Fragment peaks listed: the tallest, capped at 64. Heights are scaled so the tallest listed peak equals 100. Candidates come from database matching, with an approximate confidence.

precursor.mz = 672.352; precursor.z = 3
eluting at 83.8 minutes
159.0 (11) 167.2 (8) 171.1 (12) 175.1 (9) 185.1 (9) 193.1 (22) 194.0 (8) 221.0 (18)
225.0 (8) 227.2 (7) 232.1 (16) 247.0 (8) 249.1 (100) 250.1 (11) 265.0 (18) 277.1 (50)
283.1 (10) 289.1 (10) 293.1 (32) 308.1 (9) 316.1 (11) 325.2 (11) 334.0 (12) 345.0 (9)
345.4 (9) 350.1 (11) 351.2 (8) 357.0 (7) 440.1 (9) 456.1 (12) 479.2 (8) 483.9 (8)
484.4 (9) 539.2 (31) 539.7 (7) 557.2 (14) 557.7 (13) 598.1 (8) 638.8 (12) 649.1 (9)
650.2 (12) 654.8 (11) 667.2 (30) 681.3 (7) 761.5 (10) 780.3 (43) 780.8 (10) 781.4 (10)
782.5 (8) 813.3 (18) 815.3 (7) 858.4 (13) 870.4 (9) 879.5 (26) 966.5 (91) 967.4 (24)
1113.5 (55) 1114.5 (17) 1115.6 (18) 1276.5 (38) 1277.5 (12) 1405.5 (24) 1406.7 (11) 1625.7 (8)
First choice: LYLGYEYFSVIQH(cam)LGR 90%
PTMs: carbamidomethylation on H13; Calculated mass: 2014.0312 Da; Share of listed intensity explained: 60%; Backbone bonds with an ion: 13 of 15; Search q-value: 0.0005; Measured neutral mass: 2014.034 Da
Marked peaks:
m/z 249.1: a2
m/z 966.5: y8
m/z 1113.5: y9
m/z 277.1: b2
m/z 780.3: y6
m/z 1276.5: y10
m/z 539.2: y4
m/z 667.2: y5
m/z 879.5: y7
m/z 1405.5: y11
m/z 967.4: y8 iso1
m/z 813.3: y13++
m/z 1114.5: y9 iso1
m/z 232.1: y2
m/z 557.2: y9++
m/z 638.8: y10++
m/z 1277.5: y10 iso1
m/z 650.2: y5-NH3
m/z 334.0: y5++
m/z 175.1: y1
m/z 870.4: y14++
m/z 345.0: y3
m/z 483.9: y8++
m/z 1625.7: y13

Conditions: The digest was prepared with trypsin. Fragmentation type: HCD. Fragment masses are of low resolution, good to about 0.5 m/z.